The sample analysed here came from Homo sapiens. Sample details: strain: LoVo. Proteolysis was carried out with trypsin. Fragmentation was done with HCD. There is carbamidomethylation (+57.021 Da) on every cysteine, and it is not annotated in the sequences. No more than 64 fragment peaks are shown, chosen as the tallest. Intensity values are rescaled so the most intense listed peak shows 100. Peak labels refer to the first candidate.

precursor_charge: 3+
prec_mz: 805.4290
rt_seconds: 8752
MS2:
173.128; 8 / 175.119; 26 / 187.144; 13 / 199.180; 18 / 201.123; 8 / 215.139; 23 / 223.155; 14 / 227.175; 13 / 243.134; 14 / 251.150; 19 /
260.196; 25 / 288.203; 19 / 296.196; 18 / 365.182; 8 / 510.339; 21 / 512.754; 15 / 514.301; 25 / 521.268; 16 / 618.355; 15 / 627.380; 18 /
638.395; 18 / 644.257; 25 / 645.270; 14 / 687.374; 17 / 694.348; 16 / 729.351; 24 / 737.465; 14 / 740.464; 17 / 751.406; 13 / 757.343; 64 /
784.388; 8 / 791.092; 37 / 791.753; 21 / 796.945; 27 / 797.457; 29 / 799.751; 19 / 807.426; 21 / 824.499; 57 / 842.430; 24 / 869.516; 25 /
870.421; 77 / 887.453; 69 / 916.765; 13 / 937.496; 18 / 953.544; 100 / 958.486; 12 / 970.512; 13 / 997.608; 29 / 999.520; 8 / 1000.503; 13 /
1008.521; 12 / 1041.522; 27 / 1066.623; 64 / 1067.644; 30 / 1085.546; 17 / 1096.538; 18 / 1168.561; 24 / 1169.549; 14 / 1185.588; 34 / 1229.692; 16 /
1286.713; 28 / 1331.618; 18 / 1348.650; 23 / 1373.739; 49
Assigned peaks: y8 (953.544), b7 (870.421), b6 (757.343), y9 (1066.623), y7 (824.499), y12 (1373.739), b10 (1185.588), y11 (1286.713), b8 (1041.522), b5 (644.257), y2 (260.196), b10-17 (1168.561), a6 (729.351), a7 (842.430), int(IE-28) (215.139), b11 (1348.650), y4 (510.339), p-17^3+ (799.751), int(HI) (251.150), y5 (638.395), int(LL-28) (199.180), b11-17 (1331.618), y12^2+ (687.374), b8^2+ (521.268), y10 (1229.692), b8-17^2+ (512.754), int(HI-28) (223.155), int(IE) (243.134), y6 (737.465), y3^2+ (187.144), int(LL) (227.175)
Interpretation: ERDENLLK[Carbamyl]SGYIESVQHILK
Confidence: very strong
Monoisotopic mass: 2413.2601 Da
Protein match: Mitochondrial genome maintenance exonuclease 1 (MGME1, Q9BQP7)
Residues: 195-214
Organism: Homo sapiens
Stretches of unproven order: E1-N5, L19-K20